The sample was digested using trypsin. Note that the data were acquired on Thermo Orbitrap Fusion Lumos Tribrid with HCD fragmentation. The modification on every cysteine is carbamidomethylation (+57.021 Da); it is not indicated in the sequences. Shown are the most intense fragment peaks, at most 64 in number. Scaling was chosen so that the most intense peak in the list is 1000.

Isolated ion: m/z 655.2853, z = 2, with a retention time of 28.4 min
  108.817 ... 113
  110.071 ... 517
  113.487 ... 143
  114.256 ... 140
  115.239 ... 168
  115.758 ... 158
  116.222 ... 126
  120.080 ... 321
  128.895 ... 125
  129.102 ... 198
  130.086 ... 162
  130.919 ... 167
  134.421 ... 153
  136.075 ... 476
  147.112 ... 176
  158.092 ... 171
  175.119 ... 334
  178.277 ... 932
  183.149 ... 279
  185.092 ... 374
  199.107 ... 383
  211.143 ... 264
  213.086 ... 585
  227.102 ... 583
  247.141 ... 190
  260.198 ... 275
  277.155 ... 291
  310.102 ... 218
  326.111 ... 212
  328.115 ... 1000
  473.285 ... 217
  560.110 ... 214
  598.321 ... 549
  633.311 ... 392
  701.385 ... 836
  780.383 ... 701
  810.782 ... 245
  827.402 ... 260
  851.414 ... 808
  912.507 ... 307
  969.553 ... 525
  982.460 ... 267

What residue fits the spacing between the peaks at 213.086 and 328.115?
Here the gap is 115.029, a match for aspartate (D) with its residue mass of 115.027.

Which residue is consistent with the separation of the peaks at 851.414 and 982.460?
Subtraction gives 131.046, which matches the residue mass of methionine (M) (131.040).

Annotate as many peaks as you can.
175.119 (y1), 473.285 (y4), 633.311 (y5), 780.383 (y6), 851.414 (y7), 982.460 (y8), 213.086 (b2), 328.115 (b3), 158.092 (y1-NH3), 310.102 (b3-H2O), 185.092 (a2), 120.080 (imm F)

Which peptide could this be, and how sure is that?
DPDMAFCANIR
Confidence in the match: very strong